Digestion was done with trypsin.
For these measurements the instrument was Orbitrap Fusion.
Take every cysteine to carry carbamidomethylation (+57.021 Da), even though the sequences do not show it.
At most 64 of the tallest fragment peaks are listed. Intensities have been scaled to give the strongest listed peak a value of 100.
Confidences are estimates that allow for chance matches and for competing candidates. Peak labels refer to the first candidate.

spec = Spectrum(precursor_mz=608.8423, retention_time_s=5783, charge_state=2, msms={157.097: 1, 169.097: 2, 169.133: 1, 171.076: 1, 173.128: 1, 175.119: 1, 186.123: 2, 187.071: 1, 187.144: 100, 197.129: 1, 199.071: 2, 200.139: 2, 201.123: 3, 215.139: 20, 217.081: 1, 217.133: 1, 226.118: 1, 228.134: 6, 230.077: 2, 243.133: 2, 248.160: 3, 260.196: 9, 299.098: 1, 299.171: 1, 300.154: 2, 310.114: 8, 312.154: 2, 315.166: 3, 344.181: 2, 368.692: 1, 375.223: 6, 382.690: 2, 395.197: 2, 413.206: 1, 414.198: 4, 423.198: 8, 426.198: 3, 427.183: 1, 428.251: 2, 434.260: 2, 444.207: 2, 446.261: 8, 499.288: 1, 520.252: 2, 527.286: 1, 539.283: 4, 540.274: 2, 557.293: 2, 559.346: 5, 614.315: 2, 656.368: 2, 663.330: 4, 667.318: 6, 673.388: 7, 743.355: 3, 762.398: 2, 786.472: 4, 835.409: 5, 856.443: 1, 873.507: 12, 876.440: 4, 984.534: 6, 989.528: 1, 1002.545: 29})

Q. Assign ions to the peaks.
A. y2 (260.20), y3 (375.22), y4 (446.26), y5 (559.35), y6 (673.39), y7 (786.47), y8 (873.51), y9 (1002.55), b2 (215.14), b3 (344.18), y4-H2O (428.25), y9-H2O (984.53), b2-H2O (197.13), b4-H2O (413.21), a2 (187.14), SL-CO internal (173.13), AD internal (187.07), ES-H2O internal (199.07), LN-CO internal (200.14), SL internal (201.12), ES internal (217.08), LN internal (228.13), IE internal (243.13), NLA internal (299.17), LAD internal (300.15), SLN internal (315.17), NLAD internal (414.20), ESLN internal (444.21)

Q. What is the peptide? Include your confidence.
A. TIESLNLADLK (prob. 0.99)
Probably mixed in: DGHLPFPAINVNDSVTK [z=3] - y2 (248.16), b3 (310.11), b4 (423.20), y4 (434.26), b5 (520.25), y6 (663.33), b6 (667.32), y7 (762.40), b8 (835.41), y8 (876.44), y9 (989.53)